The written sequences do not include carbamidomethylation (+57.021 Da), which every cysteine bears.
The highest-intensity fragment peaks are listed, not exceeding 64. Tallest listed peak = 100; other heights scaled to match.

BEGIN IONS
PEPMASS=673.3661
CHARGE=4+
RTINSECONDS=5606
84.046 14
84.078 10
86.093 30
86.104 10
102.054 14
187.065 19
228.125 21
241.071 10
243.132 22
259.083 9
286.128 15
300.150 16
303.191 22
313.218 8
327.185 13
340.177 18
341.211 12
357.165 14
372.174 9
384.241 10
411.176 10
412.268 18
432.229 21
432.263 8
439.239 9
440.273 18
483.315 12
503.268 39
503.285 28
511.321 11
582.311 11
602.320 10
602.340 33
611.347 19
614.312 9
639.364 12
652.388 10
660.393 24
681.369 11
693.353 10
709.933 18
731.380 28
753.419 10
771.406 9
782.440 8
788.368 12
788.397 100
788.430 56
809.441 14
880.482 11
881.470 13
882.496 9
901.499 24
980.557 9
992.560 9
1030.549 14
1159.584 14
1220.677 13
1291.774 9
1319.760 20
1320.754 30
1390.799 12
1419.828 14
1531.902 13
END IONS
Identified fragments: y5 at 503.29 | y6 at 602.34 | y7 at 731.38 | y8 at 788.43 | y9 at 901.50 | y10 at 1030.55 | y11 at 1159.58 | b6 at 511.32 | b8 at 753.42 | b12 at 1220.68 | b13 at 1319.76 | b13²⁺ at 660.39 | b14²⁺ at 709.93 | b15 at 1531.90 | b19²⁺ at 980.56 | b9-H2O²⁺ at 432.26 | a13 at 1291.77 | int(LEE) at 372.17 | Imm-E at 102.05 | b13 isotope at 1320.75
Proposed peptides:
- VGLGLAQNKPLEVVLEELGEVAEGVK, high, 90%
Modifications: none
Monoisotopic mass: 2689.4902 Da
Matched intensity: 35%
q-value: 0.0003
Protein: Glycerol-3-phosphate dehydrogenase [NAD(P)+] (gpsA, O25614)
Location: 245-270
Measured neutral mass: 2689.435 Da
Order taken from the database: V1-A6, Q7-N8, K9-E12, A22-K26

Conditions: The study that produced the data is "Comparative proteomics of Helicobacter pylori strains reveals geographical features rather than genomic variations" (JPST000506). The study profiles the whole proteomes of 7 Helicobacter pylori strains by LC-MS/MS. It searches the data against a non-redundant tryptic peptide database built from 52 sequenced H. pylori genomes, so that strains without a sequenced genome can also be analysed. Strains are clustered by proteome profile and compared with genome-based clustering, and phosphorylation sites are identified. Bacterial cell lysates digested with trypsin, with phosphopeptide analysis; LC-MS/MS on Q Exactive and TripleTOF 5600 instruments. Sample details: organism: Helicobacter pylori. The protease here was trypsin.